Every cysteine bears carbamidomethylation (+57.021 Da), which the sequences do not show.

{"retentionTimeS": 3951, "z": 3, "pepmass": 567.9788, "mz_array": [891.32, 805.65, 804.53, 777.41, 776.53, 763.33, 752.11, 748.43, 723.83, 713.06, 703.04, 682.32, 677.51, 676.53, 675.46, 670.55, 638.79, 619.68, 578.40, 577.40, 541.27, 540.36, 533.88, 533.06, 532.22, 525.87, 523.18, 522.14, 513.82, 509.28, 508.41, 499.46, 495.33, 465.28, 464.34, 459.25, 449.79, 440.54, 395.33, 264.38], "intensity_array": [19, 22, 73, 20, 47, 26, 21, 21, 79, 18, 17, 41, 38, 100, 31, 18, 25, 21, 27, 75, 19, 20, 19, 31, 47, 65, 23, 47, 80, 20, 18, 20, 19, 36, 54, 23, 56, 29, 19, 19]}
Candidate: SR[Label:13C(6)]SQGCSEQVLTVLK[Label:2H(4)] (almost certain, 99%)
Error: +1.2 ppm; Protein: DNA-dependent protein kinase catalytic subunit (PRKDC, P78527); Position in protein: 3288-3302; Neutral mass: 1700.915 Da; Residues whose order the peaks leave open: S1-G5, S7-E8, V13-L14
Explained peaks: 676.53 is y6, 513.82 is b9++, 577.40 is y5, 804.53 is y7, 449.79 is b8++, 464.34 is y4, 522.14 is b5, 776.53 is b14++, 682.32 is b6, 677.51 is y6 iso1, 578.40 is y5 iso1, 805.65 is y7 iso1, 619.68 is y11++ or b11++, 670.55 is b12++

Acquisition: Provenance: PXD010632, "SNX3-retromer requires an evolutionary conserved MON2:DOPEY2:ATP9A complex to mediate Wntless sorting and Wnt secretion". Species of origin: Homo sapiens. Experimental condition: strain: RPE-1; material: cell lysate; extract: GFP nanotrap immunoprecipitation; silac channels: GFP (light), GFP-SNX3 (medium), GFP-SNX12 (heavy). Digestion protease: trypsin. For these measurements the instrument was LTQ Orbitrap Velos and fragmentation was done by CID. The fragment scans are low resolution (about ±0.5 m/z).